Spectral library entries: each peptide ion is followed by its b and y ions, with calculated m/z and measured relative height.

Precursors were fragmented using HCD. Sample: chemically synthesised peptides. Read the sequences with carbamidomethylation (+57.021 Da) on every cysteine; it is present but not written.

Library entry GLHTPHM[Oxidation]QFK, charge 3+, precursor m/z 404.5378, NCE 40
productMz:147.113; RelativeIntensity:999; id:y1
productMz:171.113; RelativeIntensity:270; id:b2
productMz:294.181; RelativeIntensity:834; id:y2
productMz:308.172; RelativeIntensity:989; id:b3
productMz:322.169; RelativeIntensity:602; id:b6++
productMz:353.671; RelativeIntensity:136; id:y5++
productMz:395.687; RelativeIntensity:113; id:b7++
productMz:402.197; RelativeIntensity:172; id:y6++
productMz:409.219; RelativeIntensity:316; id:b4
productMz:422.240; RelativeIntensity:249; id:y3
productMz:506.272; RelativeIntensity:222; id:b5
productMz:569.275; RelativeIntensity:202; id:y4
productMz:643.331; RelativeIntensity:209; id:b6
productMz:706.334; RelativeIntensity:165; id:y5
productMz:803.387; RelativeIntensity:112; id:y6

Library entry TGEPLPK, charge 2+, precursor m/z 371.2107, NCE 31
productMz:147.113; RelativeIntensity:120; id:y1
productMz:159.076; RelativeIntensity:316; id:b2
productMz:227.655; RelativeIntensity:51; id:y4++
productMz:244.166; RelativeIntensity:999; id:y2
productMz:288.119; RelativeIntensity:79; id:b3
productMz:357.250; RelativeIntensity:49; id:y3
productMz:385.172; RelativeIntensity:18; id:b4
productMz:454.302; RelativeIntensity:325; id:y4
productMz:583.345; RelativeIntensity:42; id:y5
productMz:640.366; RelativeIntensity:274; id:y6

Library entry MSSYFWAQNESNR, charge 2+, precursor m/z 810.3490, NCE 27
productMz:175.119; RelativeIntensity:44; id:y1
productMz:219.080; RelativeIntensity:85; id:b2
productMz:289.162; RelativeIntensity:18; id:y2
productMz:306.112; RelativeIntensity:90; id:b3
productMz:376.194; RelativeIntensity:112; id:y3
productMz:469.175; RelativeIntensity:61; id:b4
productMz:502.731; RelativeIntensity:55; id:y8++
productMz:505.237; RelativeIntensity:76; id:y4
productMz:576.265; RelativeIntensity:57; id:y9++
productMz:616.244; RelativeIntensity:64; id:b5
productMz:619.279; RelativeIntensity:207; id:y5
productMz:747.338; RelativeIntensity:330; id:y6
productMz:802.323; RelativeIntensity:78; id:b6
productMz:818.375; RelativeIntensity:839; id:y7
productMz:873.360; RelativeIntensity:39; id:b7
productMz:1004.454; RelativeIntensity:999; id:y8
productMz:1151.523; RelativeIntensity:637; id:y9
productMz:1244.504; RelativeIntensity:15; id:b10
productMz:1314.586; RelativeIntensity:101; id:y10
productMz:1401.618; RelativeIntensity:98; id:y11
productMz:1488.650; RelativeIntensity:58; id:y12

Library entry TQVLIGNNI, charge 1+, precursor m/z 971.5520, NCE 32
productMz:230.114; RelativeIntensity:704; id:b2
productMz:246.145; RelativeIntensity:46; id:y2
productMz:329.182; RelativeIntensity:999; id:b3
productMz:360.188; RelativeIntensity:23; id:y3
productMz:417.209; RelativeIntensity:30; id:y4
productMz:442.266; RelativeIntensity:367; id:b4
productMz:530.293; RelativeIntensity:54; id:y5
productMz:555.350; RelativeIntensity:49; id:b5
productMz:643.377; RelativeIntensity:26; id:y6

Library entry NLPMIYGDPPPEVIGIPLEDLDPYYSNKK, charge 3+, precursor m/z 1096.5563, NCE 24
productMz:228.134; RelativeIntensity:107; id:b2
productMz:325.187; RelativeIntensity:122; id:b3
productMz:450.235; RelativeIntensity:63; id:y7++
productMz:456.228; RelativeIntensity:107; id:b4
productMz:476.283; RelativeIntensity:38; id:y4
productMz:569.312; RelativeIntensity:202; id:b5
productMz:621.804; RelativeIntensity:27; id:y10++
productMz:732.375; RelativeIntensity:120; id:b6
productMz:789.396; RelativeIntensity:27; id:b7
productMz:791.393; RelativeIntensity:288; id:y13++
productMz:876.446; RelativeIntensity:66; id:y15++
productMz:899.462; RelativeIntensity:267; id:y7
productMz:904.423; RelativeIntensity:104; id:b8
productMz:1001.476; RelativeIntensity:37; id:b9
productMz:1014.489; RelativeIntensity:63; id:y8
productMz:1127.573; RelativeIntensity:29; id:y9
productMz:1144.096; RelativeIntensity:63; id:y20++
productMz:1192.623; RelativeIntensity:999; id:y21++
productMz:1242.600; RelativeIntensity:40; id:y10
productMz:1250.136; RelativeIntensity:43; id:y22++
productMz:1278.647; RelativeIntensity:91; id:y23++
productMz:1360.179; RelativeIntensity:140; id:y24++
productMz:1416.721; RelativeIntensity:35; id:y25++
productMz:1423.693; RelativeIntensity:40; id:b13
productMz:1581.780; RelativeIntensity:213; id:y13
productMz:1751.885; RelativeIntensity:40; id:y15

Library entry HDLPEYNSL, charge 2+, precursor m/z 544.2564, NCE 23
productMz:110.071; RelativeIntensity:37; id:imm(H)
productMz:132.102; RelativeIntensity:329; id:y1
productMz:219.134; RelativeIntensity:655; id:y2
productMz:253.093; RelativeIntensity:89; id:b2
productMz:333.177; RelativeIntensity:127; id:y3
productMz:366.177; RelativeIntensity:229; id:b3
productMz:378.172; RelativeIntensity:75; id:b6++
productMz:435.193; RelativeIntensity:238; id:b7++
productMz:478.709; RelativeIntensity:868; id:b8++
productMz:496.240; RelativeIntensity:69; id:y4
productMz:592.273; RelativeIntensity:714; id:b5
productMz:625.283; RelativeIntensity:61; id:y5
productMz:722.336; RelativeIntensity:88; id:y6
productMz:755.336; RelativeIntensity:671; id:b6
productMz:869.379; RelativeIntensity:999; id:b7
productMz:956.411; RelativeIntensity:377; id:b8

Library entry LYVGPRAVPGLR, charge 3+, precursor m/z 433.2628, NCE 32
productMz:175.119; RelativeIntensity:86; id:y1
productMz:221.642; RelativeIntensity:13; id:y4++
productMz:271.176; RelativeIntensity:9; id:y5++
productMz:277.155; RelativeIntensity:63; id:b2
productMz:288.203; RelativeIntensity:2; id:y2
productMz:345.224; RelativeIntensity:12; id:y3
productMz:384.746; RelativeIntensity:2; id:y7++
productMz:433.272; RelativeIntensity:38; id:y8++
productMz:442.277; RelativeIntensity:102; id:y4
productMz:461.783; RelativeIntensity:250; id:y9++
productMz:511.317; RelativeIntensity:999; id:y10++
productMz:541.346; RelativeIntensity:17; id:y5
productMz:562.335; RelativeIntensity:1; id:b11++
productMz:592.849; RelativeIntensity:539; id:y11++
productMz:612.383; RelativeIntensity:44; id:y6
productMz:686.398; RelativeIntensity:3; id:b6
productMz:757.436; RelativeIntensity:5; id:b7
productMz:856.504; RelativeIntensity:3; id:b8
productMz:865.537; RelativeIntensity:6; id:y8
productMz:1010.578; RelativeIntensity:10; id:b10

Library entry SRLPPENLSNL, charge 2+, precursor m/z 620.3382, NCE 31
productMz:244.140; RelativeIntensity:207; id:b2
productMz:246.145; RelativeIntensity:198; id:y2
productMz:357.224; RelativeIntensity:313; id:b3
productMz:397.711; RelativeIntensity:293; id:b7++
productMz:454.253; RelativeIntensity:309; id:b8++
productMz:497.769; RelativeIntensity:129; id:b9++
productMz:680.373; RelativeIntensity:389; id:b6
productMz:794.416; RelativeIntensity:999; id:b7
productMz:883.452; RelativeIntensity:136; id:y8
productMz:907.500; RelativeIntensity:412; id:b8
productMz:994.532; RelativeIntensity:453; id:b9
productMz:1108.575; RelativeIntensity:199; id:b10

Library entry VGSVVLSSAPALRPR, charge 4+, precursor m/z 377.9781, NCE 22
productMz:157.097; RelativeIntensity:212; id:b2
productMz:244.129; RelativeIntensity:230; id:b3
productMz:343.198; RelativeIntensity:258; id:b4
productMz:355.227; RelativeIntensity:334; id:y6++
productMz:390.746; RelativeIntensity:99; id:y7++
productMz:434.262; RelativeIntensity:123; id:y8++
productMz:442.266; RelativeIntensity:140; id:b5
productMz:477.778; RelativeIntensity:999; id:y9++
productMz:534.320; RelativeIntensity:702; id:y10++
productMz:583.854; RelativeIntensity:554; id:y11++

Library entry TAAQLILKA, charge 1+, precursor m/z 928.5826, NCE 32
productMz:173.092; RelativeIntensity:164; id:b2
productMz:218.150; RelativeIntensity:141; id:y2
productMz:244.129; RelativeIntensity:121; id:b3
productMz:331.234; RelativeIntensity:93; id:y3
productMz:372.188; RelativeIntensity:566; id:b4
productMz:444.318; RelativeIntensity:124; id:y4
productMz:485.272; RelativeIntensity:999; id:b5
productMz:557.402; RelativeIntensity:83; id:y5
productMz:598.356; RelativeIntensity:472; id:b6
productMz:685.461; RelativeIntensity:22; id:y6
productMz:711.440; RelativeIntensity:107; id:b7
productMz:756.498; RelativeIntensity:33; id:y7

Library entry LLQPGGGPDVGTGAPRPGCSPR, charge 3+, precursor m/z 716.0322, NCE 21
productMz:227.175; RelativeIntensity:67; id:b2
productMz:355.234; RelativeIntensity:240; id:b3
productMz:452.287; RelativeIntensity:4; id:b4
productMz:463.735; RelativeIntensity:4; id:y8++
productMz:499.253; RelativeIntensity:2; id:y9++
productMz:509.308; RelativeIntensity:4; id:b5
productMz:527.764; RelativeIntensity:2; id:y10++
productMz:578.288; RelativeIntensity:2; id:y11++
productMz:606.799; RelativeIntensity:36; id:y12++
productMz:623.351; RelativeIntensity:7; id:b7
productMz:656.333; RelativeIntensity:18; id:y13++
productMz:673.309; RelativeIntensity:5; id:y6
productMz:713.846; RelativeIntensity:2; id:y14++
productMz:762.373; RelativeIntensity:29; id:y15++
productMz:790.884; RelativeIntensity:22; id:y16++
productMz:819.394; RelativeIntensity:20; id:y17++
productMz:847.905; RelativeIntensity:27; id:y18++
productMz:896.431; RelativeIntensity:999; id:y19++
productMz:960.461; RelativeIntensity:28; id:y20++

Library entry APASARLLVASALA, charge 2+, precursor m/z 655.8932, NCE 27
productMz:169.097; RelativeIntensity:59; id:b2
productMz:203.139; RelativeIntensity:504; id:y2
productMz:240.134; RelativeIntensity:45; id:b3
productMz:274.176; RelativeIntensity:60; id:y3
productMz:327.166; RelativeIntensity:14; id:b4
productMz:361.208; RelativeIntensity:57; id:y4
productMz:390.740; RelativeIntensity:48; id:b8++
productMz:432.245; RelativeIntensity:63; id:y5
productMz:440.274; RelativeIntensity:290; id:b9++
productMz:475.793; RelativeIntensity:321; id:b10++
productMz:519.309; RelativeIntensity:732; id:b11++
productMz:531.314; RelativeIntensity:38; id:y6
productMz:554.305; RelativeIntensity:23; id:b6
productMz:554.827; RelativeIntensity:669; id:b12++
productMz:611.369; RelativeIntensity:224; id:b13++
productMz:620.375; RelativeIntensity:32; id:y13++
productMz:667.389; RelativeIntensity:37; id:b7
productMz:780.473; RelativeIntensity:200; id:b8
productMz:879.541; RelativeIntensity:317; id:b9
productMz:913.583; RelativeIntensity:19; id:y9
productMz:950.578; RelativeIntensity:255; id:b10
productMz:984.620; RelativeIntensity:12; id:y10
productMz:1037.610; RelativeIntensity:204; id:b11
productMz:1071.652; RelativeIntensity:37; id:y11
productMz:1108.647; RelativeIntensity:999; id:b12
productMz:1142.689; RelativeIntensity:45; id:y12
productMz:1221.731; RelativeIntensity:11; id:b13

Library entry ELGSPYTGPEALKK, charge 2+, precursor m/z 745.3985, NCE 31
productMz:147.113; RelativeIntensity:85; id:y1
productMz:243.134; RelativeIntensity:161; id:b2
productMz:275.208; RelativeIntensity:97; id:y2
productMz:300.155; RelativeIntensity:99; id:b3
productMz:387.187; RelativeIntensity:84; id:b4
productMz:388.292; RelativeIntensity:41; id:y3
productMz:422.250; RelativeIntensity:11; id:y8++
productMz:459.329; RelativeIntensity:63; id:y4
productMz:503.782; RelativeIntensity:25; id:y9++
productMz:552.308; RelativeIntensity:555; id:y10++
productMz:595.824; RelativeIntensity:100; id:y11++
productMz:624.335; RelativeIntensity:106; id:y12++
productMz:647.304; RelativeIntensity:25; id:b6
productMz:680.877; RelativeIntensity:42; id:y13++
productMz:685.424; RelativeIntensity:103; id:y6
productMz:742.446; RelativeIntensity:319; id:y7
productMz:748.351; RelativeIntensity:7; id:b7
productMz:843.493; RelativeIntensity:342; id:y8
productMz:1006.557; RelativeIntensity:161; id:y9
productMz:1102.505; RelativeIntensity:21; id:b11
productMz:1103.609; RelativeIntensity:999; id:y10
productMz:1190.642; RelativeIntensity:42; id:y11
productMz:1215.589; RelativeIntensity:9; id:b12
productMz:1247.663; RelativeIntensity:226; id:y12

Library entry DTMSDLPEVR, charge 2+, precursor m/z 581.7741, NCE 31
productMz:175.119; RelativeIntensity:201; id:y1
productMz:217.082; RelativeIntensity:321; id:b2
productMz:274.187; RelativeIntensity:194; id:y2
productMz:348.122; RelativeIntensity:38; id:b3
productMz:403.230; RelativeIntensity:19; id:y3
productMz:435.154; RelativeIntensity:23; id:b4
productMz:500.283; RelativeIntensity:822; id:y4
productMz:550.181; RelativeIntensity:18; id:b5
productMz:613.367; RelativeIntensity:743; id:y5
productMz:728.394; RelativeIntensity:412; id:y6
productMz:815.426; RelativeIntensity:999; id:y7
productMz:946.466; RelativeIntensity:394; id:y8